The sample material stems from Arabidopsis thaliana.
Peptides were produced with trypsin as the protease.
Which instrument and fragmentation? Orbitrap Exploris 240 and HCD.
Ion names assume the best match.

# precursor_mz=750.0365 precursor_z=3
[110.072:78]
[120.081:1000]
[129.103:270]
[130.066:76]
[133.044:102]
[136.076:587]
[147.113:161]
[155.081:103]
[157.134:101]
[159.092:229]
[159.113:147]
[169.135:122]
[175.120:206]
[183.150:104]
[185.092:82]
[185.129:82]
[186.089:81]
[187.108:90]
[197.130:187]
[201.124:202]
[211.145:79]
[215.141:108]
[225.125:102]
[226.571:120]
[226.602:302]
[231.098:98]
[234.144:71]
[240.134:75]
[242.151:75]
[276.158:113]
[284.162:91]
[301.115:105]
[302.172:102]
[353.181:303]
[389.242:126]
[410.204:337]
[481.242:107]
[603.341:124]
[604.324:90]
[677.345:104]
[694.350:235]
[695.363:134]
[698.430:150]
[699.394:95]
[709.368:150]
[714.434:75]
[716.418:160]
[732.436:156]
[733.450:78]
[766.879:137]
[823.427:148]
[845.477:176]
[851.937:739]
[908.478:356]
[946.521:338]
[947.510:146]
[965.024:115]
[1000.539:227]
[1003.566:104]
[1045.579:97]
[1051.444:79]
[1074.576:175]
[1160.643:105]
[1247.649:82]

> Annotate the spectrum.
F immonium at 120.081 | y_1-H2O at 129.103 | y_2-NH3^2 at 130.066 | C(cam) immonium at 133.044 | y_1 at 147.113 | a_2 at 197.130 | b_2 at 225.125 | y_2 at 276.158 | y_5^2 at 302.172 | b_3 at 353.181 | y_3 at 389.242 | b_4 at 410.204 | b_5 at 481.242 | y_5 at 603.341 | b_7 at 694.350 | y_6-NH3 at 699.394 | y_6 at 716.418 | y_7 at 845.477 | y_8 at 946.521 | y_9 at 1045.579 | y_11 at 1247.649

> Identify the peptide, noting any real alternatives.
[Gln->pyro-Glu]-QLQGANVC[Carbamidomethyl]FSDVTELDVLEK
Conf.: confident
Next best: none

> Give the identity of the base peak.
m/z 120.081 is F immonium: the immonium ion of phenylalanine.

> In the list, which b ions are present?
b2, b3, b4, b5 and b7.

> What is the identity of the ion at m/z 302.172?
m/z 302.172 is assigned as y_5^2, that is, the last 5 residues (DVLEK), charge 2+.

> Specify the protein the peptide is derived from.
Divinyl chlorophyllide a 8-vinyl-reductase, chloroplastic (DVR, Q1H537), residues 132 to 151; it is shared, with other genes numbering 1.